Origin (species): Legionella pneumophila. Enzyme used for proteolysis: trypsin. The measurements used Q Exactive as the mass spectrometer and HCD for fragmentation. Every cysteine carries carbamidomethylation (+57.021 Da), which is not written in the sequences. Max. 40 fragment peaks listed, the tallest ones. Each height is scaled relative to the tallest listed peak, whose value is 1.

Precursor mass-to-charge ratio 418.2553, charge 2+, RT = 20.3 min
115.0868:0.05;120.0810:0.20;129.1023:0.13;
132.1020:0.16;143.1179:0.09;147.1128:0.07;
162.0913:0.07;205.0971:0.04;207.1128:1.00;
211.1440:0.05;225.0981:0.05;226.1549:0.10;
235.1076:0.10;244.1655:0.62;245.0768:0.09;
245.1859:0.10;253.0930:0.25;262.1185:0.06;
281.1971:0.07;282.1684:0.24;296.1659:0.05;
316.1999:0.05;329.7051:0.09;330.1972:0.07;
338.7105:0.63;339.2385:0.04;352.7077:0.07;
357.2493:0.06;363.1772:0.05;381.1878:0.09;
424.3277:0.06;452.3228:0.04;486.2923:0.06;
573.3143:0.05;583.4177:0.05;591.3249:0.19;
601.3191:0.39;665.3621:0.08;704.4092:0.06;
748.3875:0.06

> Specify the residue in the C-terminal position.
L/I, leucine or isoleucine.

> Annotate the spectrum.
ion	m/z
y1 +L	132.1020
y2 +I	245.1859
y5 +KPI	583.4177
b2 +DH	253.0930
b3 +K	381.1878
b5 +PI	591.3249
b5++	296.1659
b6 +I	704.4092
b6++	352.7077
b3-H2O	363.1772
b5-H2O	573.3143
a2	225.0981
int. KPI	339.2385
int. KPII	452.3228

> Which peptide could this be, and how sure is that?
DHKPIIL - probable

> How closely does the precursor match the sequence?
Computed m/z 418.2554, giving -0.3 ppm error.